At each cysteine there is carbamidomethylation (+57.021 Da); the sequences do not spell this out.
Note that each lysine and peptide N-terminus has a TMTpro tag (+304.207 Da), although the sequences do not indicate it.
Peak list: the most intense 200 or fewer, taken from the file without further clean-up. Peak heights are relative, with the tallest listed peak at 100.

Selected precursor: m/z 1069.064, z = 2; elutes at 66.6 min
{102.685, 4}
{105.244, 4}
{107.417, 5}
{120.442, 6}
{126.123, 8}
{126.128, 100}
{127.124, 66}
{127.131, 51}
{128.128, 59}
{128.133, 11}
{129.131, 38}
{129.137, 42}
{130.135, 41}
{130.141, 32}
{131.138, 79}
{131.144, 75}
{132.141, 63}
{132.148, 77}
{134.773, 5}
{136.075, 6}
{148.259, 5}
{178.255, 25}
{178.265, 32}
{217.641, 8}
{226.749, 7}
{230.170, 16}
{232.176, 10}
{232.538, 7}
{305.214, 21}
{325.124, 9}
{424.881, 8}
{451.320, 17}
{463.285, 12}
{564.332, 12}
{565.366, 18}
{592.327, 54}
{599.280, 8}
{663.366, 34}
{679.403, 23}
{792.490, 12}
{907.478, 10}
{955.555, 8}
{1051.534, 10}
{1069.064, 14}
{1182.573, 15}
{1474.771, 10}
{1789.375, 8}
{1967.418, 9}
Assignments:
y1 +K 451.320
y2 +N 565.366
y3 +N 679.403
y4 +L 792.490
y5 +Y 955.555
y10 1474.771
b2 +GT 463.285
b3 +E 592.327
b4 +A 663.366
b6 +PF 907.478
b8 +SG 1051.534
b9 +M 1182.573
a3 564.332
p^2 1069.064
imm(Y) 136.075
intact tag 305.214
tag reporter 126.123
tag reporter 126.128
tag reporter 127.124
tag reporter 127.131
tag reporter 128.128
tag reporter 128.133
tag reporter 129.131
tag reporter 129.137
tag reporter 130.135
tag reporter 130.141
tag reporter 131.138
tag reporter 131.144
tag reporter 132.141
tag reporter 132.148
Best hit: GTEAPFSGMYLNNK
Est. probability: 0.99
Mods: only the fixed ones
Chemical formula: C83[13C]14H151N19[15N]4O28S
Calculated mass: 2136.1171 Da
Intensity explained: 85%
Bonds covered: 10 of 13
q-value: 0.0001
Source protein: Methionine-R-sulfoxide reductase B2, mitochondrial (Msrb2, Q78J03)
Location: 63-76
Organism: Mus musculus

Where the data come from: Organism: Mus musculus. Sample details: material: heart. The protein sample was treated with trypsin for digestion. The peptide ions were fragmented by HCD; the mass spectrometer was Orbitrap Fusion Lumos.